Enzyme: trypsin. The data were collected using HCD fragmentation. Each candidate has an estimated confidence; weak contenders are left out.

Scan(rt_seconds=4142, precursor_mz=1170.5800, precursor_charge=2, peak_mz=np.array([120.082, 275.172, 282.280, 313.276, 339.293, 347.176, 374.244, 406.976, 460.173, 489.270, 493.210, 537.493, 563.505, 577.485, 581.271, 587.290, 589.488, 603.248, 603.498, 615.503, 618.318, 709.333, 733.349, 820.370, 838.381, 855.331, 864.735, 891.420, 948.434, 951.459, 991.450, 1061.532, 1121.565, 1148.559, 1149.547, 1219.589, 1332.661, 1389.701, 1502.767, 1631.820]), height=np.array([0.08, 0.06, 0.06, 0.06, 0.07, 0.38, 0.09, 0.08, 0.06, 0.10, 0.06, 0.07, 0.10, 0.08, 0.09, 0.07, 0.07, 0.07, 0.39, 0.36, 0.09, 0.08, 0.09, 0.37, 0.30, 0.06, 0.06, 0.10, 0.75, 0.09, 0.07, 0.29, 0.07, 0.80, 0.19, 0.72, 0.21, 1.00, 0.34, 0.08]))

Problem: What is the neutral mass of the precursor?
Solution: First m/z − 1.00728, then × 2: 2339.145 Da.

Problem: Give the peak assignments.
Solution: 1389.701 -> y14; 1148.559 -> y11; 948.434 -> y9; 1219.589 -> y12; 347.176 -> b3; 820.370 -> y7; 1502.767 -> y15; 838.381 -> b7; 1061.532 -> y20(2+); 1332.661 -> y13; 891.420 -> y8; 489.270 -> y4; 618.318 -> y5; 374.244 -> y3; 733.349 -> y6; 951.459 -> b8; 581.271 -> b5; 120.082 -> imm. F; 1631.820 -> y16; 709.333 -> b6; 1121.565 -> b10; 991.450 -> b9-NH3; 275.172 -> y2

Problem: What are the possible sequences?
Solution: FAQFSQEIGLASLGASDEDVQK
ID confidence: near certain, 99%
Alternative assignments: none in contention

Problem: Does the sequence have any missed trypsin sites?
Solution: It has none.

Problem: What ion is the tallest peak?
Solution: The identity of the m/z 1389.701 peak is y14: the last 14 residues (GLASLGASDEDVQK), charge 1+.